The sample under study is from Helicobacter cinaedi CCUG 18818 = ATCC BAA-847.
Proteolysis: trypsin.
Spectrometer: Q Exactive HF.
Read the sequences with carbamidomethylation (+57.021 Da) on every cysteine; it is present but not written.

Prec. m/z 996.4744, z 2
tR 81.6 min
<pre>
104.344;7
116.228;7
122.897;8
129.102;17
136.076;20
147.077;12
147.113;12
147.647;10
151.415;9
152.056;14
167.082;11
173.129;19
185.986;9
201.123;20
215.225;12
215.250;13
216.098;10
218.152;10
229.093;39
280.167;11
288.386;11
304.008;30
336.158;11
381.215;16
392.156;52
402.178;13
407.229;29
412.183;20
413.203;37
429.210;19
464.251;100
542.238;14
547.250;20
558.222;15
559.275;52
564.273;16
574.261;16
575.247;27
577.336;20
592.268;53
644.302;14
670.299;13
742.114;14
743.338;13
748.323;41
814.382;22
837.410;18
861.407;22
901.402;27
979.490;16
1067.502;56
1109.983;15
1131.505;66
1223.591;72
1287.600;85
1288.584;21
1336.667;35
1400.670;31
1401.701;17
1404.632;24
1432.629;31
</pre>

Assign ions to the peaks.
129.102 is y1-H2O; 136.076 is immonium Y; 147.113 is y1; 173.129 is a2; 201.123 is b2; 218.152 is y2; 381.215 is y3; 392.156 is internal NNY; 412.183 is b4-NH3; 429.210 is b4; 464.251 is y4-CH4SO; 574.261 is b5-H2O; 575.247 is b5-NH3; 592.268 is b5; 644.302 is y12²⁺; 743.338 is y6; 814.382 is y7; 837.410 is y8-CH4SO; 901.402 is y8; 1067.502 is y10-CH4SO; 1131.505 is y10; 1223.591 is y12-CH4SO; 1287.600 is y12; 1400.670 is y13

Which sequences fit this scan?
SLNNYIGVTESANTM[Oxidation]YAK
Reliability: confident, 99%
Could also be: none found